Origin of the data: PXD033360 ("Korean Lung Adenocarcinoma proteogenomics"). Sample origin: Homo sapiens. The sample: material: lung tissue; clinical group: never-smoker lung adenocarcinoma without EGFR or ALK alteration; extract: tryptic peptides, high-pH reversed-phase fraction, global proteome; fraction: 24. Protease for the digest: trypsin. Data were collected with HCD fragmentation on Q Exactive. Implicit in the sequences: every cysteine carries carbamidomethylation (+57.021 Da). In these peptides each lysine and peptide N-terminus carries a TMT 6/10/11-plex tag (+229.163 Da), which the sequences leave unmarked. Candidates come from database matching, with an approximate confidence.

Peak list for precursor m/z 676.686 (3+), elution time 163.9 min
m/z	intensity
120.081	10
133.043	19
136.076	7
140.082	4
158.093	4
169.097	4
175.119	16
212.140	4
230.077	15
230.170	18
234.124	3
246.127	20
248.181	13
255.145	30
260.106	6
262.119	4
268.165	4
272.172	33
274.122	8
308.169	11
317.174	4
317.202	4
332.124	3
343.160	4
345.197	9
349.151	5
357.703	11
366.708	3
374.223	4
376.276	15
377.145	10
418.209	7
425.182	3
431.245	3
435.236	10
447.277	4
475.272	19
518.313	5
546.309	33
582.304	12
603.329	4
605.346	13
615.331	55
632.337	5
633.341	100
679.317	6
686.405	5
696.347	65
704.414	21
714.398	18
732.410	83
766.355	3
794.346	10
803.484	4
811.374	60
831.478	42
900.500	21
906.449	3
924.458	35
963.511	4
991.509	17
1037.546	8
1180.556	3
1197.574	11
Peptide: SGTASVVCLLN(+0.98)NFYPR
ID confidence: almost certain, 99%
Monoisotopic mass: 2027.0349 Da | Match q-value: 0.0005 | Neutral mass: 2027.036 Da
Fragment matches:
120.08  immonium F
133.04  immonium C(cam)
136.08  immonium Y
158.09  y1-NH3
175.12  y1
230.08  N(+0.98)N internal
230.17  tag ion
234.12  NF-CO internal
246.13  CL-CO internal
255.15  y2-NH3
260.11  VC internal
262.12  NF internal
272.17  y2
274.12  CL internal
317.20  b1
343.16  LN(+0.98)N internal
374.22  b2
377.15  N(+0.98)NF internal
418.21  y3-NH3
425.18  NFY internal
435.24  y3
447.28  a3
475.27  b3
518.31  a4
546.31  b4
582.30  y4
605.35  a5
615.33  b5-H2O
633.34  b5
679.32  y5-NH3
696.35  y5
704.41  a6
714.40  b6-H2O
732.41  b6
794.35  y6-NH3
803.48  a7
811.37  y6
831.48  b7
924.46  y7
963.51  a8
991.51  b8
1037.55  y8
1180.56  y9-NH3
1197.57  y9